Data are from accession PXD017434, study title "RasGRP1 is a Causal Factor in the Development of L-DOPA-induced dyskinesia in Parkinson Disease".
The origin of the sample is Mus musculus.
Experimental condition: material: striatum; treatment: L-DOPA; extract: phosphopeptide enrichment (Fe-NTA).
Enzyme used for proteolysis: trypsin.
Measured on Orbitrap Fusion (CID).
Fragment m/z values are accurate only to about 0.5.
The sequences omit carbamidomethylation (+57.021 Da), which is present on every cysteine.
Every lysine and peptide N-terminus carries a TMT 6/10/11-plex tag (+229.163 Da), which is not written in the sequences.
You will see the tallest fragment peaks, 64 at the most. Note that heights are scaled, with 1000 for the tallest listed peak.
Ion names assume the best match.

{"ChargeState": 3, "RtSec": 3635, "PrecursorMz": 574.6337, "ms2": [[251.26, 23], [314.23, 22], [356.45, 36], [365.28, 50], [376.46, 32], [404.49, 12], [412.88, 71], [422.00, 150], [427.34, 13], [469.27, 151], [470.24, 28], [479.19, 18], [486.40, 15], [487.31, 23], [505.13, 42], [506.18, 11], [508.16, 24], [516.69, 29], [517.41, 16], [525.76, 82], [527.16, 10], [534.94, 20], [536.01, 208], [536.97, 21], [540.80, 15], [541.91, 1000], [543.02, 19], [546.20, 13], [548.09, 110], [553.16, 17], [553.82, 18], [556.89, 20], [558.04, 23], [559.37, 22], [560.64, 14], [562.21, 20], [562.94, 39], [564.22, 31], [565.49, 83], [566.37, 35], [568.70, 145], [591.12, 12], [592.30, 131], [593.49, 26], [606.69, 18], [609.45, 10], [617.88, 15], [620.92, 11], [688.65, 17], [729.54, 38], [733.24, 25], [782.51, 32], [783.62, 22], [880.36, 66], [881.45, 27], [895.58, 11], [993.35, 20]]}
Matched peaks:
541.91  precursor-H3PO4^3
469.27  b3-H3PO4
422.00  y5^2
568.70  precursor-H2O^3
592.30  y3
565.49  b8^2
880.36  b6
365.28  y4^2
505.13  y2
729.54  y4
782.51  b6-H3PO4
516.69  b8-H3PO4^2
470.24  b3-H3PO4 iso1
881.45  b6 iso1
593.49  y3 iso1
487.31  y2-H2O
993.35  b7
506.18  y2 iso1
Best candidate: VGT[+79.9663]PTDIHSEK
Reliability: strong, 85%
Also possible: VGTPT[+79.9663]DIHSEK (very weak, 15%)
PTMs: phosphorylation on T3
Theoretical neutral mass: 1720.8803 Da
Explained intensity: 64%
Bonds covered: 4 of 10
Observed mass: 1720.879 Da
Order not shown by the fragments: V1-D6, E10-K11